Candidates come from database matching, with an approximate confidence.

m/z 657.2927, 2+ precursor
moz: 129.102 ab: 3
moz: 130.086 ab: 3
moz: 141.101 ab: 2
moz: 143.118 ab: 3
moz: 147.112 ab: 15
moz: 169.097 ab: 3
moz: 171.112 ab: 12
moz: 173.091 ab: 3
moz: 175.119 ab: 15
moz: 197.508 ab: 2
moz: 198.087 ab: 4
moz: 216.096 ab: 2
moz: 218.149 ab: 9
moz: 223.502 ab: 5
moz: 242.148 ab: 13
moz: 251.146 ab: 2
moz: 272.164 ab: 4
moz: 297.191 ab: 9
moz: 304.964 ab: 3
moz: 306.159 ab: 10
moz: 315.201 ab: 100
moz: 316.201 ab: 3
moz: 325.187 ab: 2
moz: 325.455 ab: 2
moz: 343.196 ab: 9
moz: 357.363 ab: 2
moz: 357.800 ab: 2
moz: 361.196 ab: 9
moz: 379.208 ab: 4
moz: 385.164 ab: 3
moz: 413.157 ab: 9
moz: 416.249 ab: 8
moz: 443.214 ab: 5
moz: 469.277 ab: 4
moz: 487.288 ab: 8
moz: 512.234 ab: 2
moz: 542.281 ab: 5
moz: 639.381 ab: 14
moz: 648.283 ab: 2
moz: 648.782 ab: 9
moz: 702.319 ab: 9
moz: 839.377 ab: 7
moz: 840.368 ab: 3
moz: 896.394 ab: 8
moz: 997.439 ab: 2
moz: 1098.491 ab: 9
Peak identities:
| m/z | ion |
|---|---|
| 175.119 | y1 +R |
| 306.159 | y2 +M |
| 443.214 | y3 +H |
| 542.281 | y4 +V |
| 702.319 | y5 +C[Carbamidomethyl] |
| 839.377 | y6 +H |
| 896.394 | y7 +G |
| 997.439 | y8 +T |
| 1098.491 | y9 +T |
| 216.096 | b2 +QS |
| 198.087 | b2-H2O |
| 648.283 | p-H2O²⁺ |
| 648.782 | p-NH3²⁺ |
Leading candidate: QSTTGHC[Carbamidomethyl]VHMR [99%]
Modified residues: carbamidomethylation on C7 | Formula: C51H84N20O17S2 | Matched intensity: 24% | Bond coverage: 9 of 10 | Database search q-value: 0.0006 | Neutral mass: 1312.571 Da

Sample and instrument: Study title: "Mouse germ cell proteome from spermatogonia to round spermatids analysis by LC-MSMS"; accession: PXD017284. Source organism: Mus musculus. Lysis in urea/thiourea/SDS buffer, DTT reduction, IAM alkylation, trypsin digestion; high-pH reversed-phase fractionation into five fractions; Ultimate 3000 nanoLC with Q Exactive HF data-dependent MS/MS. Conditions of this sample: material: male germ cells; fraction: fraction 2. Digestion of the proteins employed trypsin. The mass spectrometer used was Q Exactive HF, with HCD as the fragmentation method.